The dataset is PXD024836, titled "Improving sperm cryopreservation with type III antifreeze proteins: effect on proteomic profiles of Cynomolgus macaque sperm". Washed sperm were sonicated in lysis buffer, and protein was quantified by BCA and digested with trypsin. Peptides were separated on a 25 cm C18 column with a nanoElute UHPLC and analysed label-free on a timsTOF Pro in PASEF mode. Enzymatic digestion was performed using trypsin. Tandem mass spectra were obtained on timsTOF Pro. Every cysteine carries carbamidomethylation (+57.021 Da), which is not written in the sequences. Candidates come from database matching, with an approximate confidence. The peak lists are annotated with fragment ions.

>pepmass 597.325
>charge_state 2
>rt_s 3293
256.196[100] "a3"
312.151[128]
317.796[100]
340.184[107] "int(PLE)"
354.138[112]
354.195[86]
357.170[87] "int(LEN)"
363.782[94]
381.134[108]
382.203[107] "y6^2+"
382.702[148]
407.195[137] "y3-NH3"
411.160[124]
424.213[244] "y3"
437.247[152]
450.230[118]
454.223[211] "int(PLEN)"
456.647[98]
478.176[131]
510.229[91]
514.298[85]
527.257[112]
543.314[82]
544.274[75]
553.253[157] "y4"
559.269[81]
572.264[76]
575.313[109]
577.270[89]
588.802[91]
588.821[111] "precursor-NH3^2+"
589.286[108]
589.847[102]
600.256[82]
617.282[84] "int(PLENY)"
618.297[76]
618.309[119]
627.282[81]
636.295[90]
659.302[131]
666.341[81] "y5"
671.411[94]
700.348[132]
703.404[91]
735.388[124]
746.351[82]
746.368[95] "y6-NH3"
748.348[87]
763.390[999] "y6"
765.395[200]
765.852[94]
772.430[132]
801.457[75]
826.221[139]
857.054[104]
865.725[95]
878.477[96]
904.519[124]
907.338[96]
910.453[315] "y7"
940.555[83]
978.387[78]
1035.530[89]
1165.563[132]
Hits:
1. GLIFPLENYK (prob. 99%)
Mods: none | Elemental formula: C58H88N12O15 | Calculated mass: 1192.6492 Da | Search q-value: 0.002 | Measured neutral mass: 1192.635 Da | Order taken from the database: G1-I3, N8-K10